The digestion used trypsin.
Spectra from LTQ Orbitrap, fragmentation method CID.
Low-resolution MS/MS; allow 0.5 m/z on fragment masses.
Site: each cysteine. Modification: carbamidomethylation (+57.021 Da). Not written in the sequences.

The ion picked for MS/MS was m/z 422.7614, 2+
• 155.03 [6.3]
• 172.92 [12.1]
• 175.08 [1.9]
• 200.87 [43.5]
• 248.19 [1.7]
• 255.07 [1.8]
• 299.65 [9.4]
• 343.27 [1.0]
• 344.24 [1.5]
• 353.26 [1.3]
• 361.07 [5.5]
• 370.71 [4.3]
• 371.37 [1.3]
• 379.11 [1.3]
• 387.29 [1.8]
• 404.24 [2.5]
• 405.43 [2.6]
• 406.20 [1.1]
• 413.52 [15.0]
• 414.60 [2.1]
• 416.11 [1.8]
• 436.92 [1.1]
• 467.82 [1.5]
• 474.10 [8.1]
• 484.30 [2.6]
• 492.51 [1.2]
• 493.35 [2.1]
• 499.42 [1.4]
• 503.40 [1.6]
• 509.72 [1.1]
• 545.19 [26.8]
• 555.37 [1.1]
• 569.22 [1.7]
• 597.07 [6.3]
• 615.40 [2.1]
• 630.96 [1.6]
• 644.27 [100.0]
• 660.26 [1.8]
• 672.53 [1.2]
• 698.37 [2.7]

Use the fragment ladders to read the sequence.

From precursor m/z 422.7614 and charge 2+, the neutral mass comes to 843.508 Da.

y ions in order from the C-terminus, measured from water plus a proton (19.018):
y? 361.07: +342.05 = a mass that would fit R + W
y? 474.10: +113.03 = L/I
y? 545.19: +71.09 = A
y? 644.27: +99.08 = V
Last y ion to MH+: 200.25 = a mass that would fit A + E, or L/I + S, or T + V

b ladder (N-terminus first), start = proton (1.007):
b2 200.87: +199.86 = a mass that would fit A + E, or L/I + S, or T + V
b? 484.30: +283.43 = a mass that would fit P + W
b? 597.07: +112.77 = L/I
b? 698.37: +101.30 = T
MH+ less water exceeds the last b ion by 128.13, corresponding to K/Q

So far the sequence reads (199.86 Da)VALLT(K/Q), with masses in place of the unread parts. Any L could be I.

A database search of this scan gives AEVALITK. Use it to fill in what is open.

Gap 199.86 -> AE (200.080)
The peptide's calculated mass is 843.507 Da.

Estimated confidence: secure, 99%
Interpreted peaks: 361.07: y3; 474.10: y4; 545.19: y5; 644.27: y6; 200.87: b2; 484.30: b5; 597.07: b6; 698.37: b7; 172.92: a2; 413.52: precursor-H2O^2+